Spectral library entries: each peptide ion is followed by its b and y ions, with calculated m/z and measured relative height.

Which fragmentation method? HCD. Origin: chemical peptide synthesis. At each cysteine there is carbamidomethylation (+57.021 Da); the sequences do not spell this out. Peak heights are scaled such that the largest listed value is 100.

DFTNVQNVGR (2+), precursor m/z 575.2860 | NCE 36
175.119 | 22 y1
232.140 | 32 y2
263.103 | 39 b2
331.209 | 15 y3
364.150 | 11 b3
393.714 | 1 y7 2+
445.252 | 48 y4
478.193 | 4 b4
573.310 | 100 y5
577.262 | 4 b5
672.379 | 60 y6
786.422 | 65 y7
887.469 | 62 y8

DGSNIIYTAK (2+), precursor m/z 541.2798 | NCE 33
147.113 | 20 y1
173.056 | 29 b2
218.150 | 23 y2
260.088 | 14 b3
319.198 | 39 y3
354.718 | 1 y6 2+
374.131 | 15 b4
482.261 | 72 y4
487.215 | 16 b5
595.345 | 100 y5
708.429 | 33 y6
822.472 | 24 y7
909.504 | 9 y8

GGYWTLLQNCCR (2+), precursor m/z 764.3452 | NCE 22
175.119 | 5 y1
278.114 | 11 b3
335.150 | 8 y2
464.193 | 16 b4
482.229 | 1 y7 2+
495.180 | 17 y3
532.752 | 3 y8 2+
565.241 | 18 b5
609.223 | 54 y4
625.792 | 32 y9 2+
678.325 | 30 b6
707.324 | 7 y10 2+
735.834 | 1 y11 2+
737.282 | 95 y5
791.409 | 29 b7
850.366 | 100 y6
919.467 | 12 b8
963.450 | 48 y7
1033.510 | 5 b9
1064.498 | 63 y8
1193.541 | 3 b10
1250.577 | 9 y9
1353.571 | 3 b11

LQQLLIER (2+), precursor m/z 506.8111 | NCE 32
175.119 | 10 y1
242.150 | 30 b2
265.668 | 1 y4 2+
304.162 | 9 y2
322.211 | 1 y5 2+
370.208 | 9 b3
417.246 | 17 y3
450.269 | 1 y7 2+
483.293 | 2 b4
530.330 | 26 y4
596.377 | 1 b5
643.414 | 33 y5
771.472 | 100 y6
899.531 | 6 y7

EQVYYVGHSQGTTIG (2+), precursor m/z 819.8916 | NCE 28
189.123 | 27 y2
258.108 | 100 b2
290.171 | 10 y3
357.177 | 54 b3
448.240 | 2 y5
520.240 | 13 b4
532.246 | 2 b9 2+
624.786 | 2 b11 2+
663.331 | 4 y7
675.310 | 5 b12 2+
683.304 | 11 b5
725.833 | 3 b13 2+
782.372 | 17 b6
782.376 | 17 b14 2+
800.390 | 6 y8
839.393 | 5 b7
857.411 | 35 y9
956.480 | 26 y10
976.452 | 7 b8
1063.484 | 5 b9
1119.543 | 35 y11
1191.543 | 10 b10
1248.564 | 9 b11
1282.606 | 41 y12
1349.612 | 12 b12
1381.675 | 21 y13
1450.660 | 9 b13

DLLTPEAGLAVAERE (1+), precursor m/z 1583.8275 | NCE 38
229.118 | 100 b2
304.162 | 96 y2
342.202 | 35 b3
443.250 | 41 b4
603.310 | 26 y5
915.489 | 81 y9
1141.585 | 32 y11
1468.801 | 78 y14

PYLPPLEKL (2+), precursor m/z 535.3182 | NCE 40
132.102 | 1 y1
260.197 | 14 y2
261.123 | 80 b2
300.192 | 1 y5 2+
348.718 | 4 y6 2+
374.207 | 8 b3
389.239 | 6 y3
471.260 | 8 b4
502.324 | 3 y4
568.313 | 2 b5
599.376 | 24 y5
681.397 | 2 b6
696.429 | 100 y6
809.513 | 5 y7
972.576 | 1 y8

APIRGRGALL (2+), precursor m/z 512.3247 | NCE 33
132.102 | 65 y1
169.097 | 47 b2
245.186 | 51 y2
282.181 | 12 b3
326.206 | 60 b6 2+
354.717 | 17 b7 2+
371.738 | 13 y7 2+
390.235 | 48 b8 2+
428.280 | 10 y8 2+
446.777 | 81 b9 2+
476.806 | 52 y9 2+
495.304 | 26 b5
529.346 | 6 y5
586.367 | 100 y6
708.426 | 5 b7
742.468 | 8 y7
779.464 | 5 b8
855.552 | 6 y8

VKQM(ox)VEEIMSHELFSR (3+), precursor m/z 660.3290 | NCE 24
175.119 | 9 y1
228.171 | 35 b2
262.151 | 6 y2
356.229 | 6 b3
394.706 | 7 y6 2+
409.219 | 7 y3
503.742 | 13 y8 2+
560.284 | 12 y9 2+
624.806 | 8 y10 2+
651.346 | 56 y5
689.327 | 24 y11 2+
729.342 | 11 b12 2+
788.405 | 11 y6
812.379 | 32 y13 2+
859.418 | 9 b14 2+
860.418 | 24 b7
875.437 | 26 y7
876.408 | 100 y14 2+
973.502 | 12 b8
1191.575 | 8 b10

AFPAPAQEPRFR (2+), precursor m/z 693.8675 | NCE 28
175.119 | 4 y1
219.113 | 4 b2
316.166 | 7 b3
322.187 | 1 y2
387.203 | 4 b4
484.255 | 1 b5
500.770 | 20 y8 2+
536.288 | 1 y9 2+
555.293 | 1 b6
575.341 | 16 y4
584.815 | 100 y10 2+
658.349 | 8 y11 2+
683.351 | 1 b7
704.384 | 1 y5
812.394 | 5 b8
832.442 | 1 y6
903.480 | 1 y7
1000.532 | 14 y8
1065.548 | 1 b10
1071.569 | 3 y9
1168.622 | 6 y10
1212.616 | 2 b11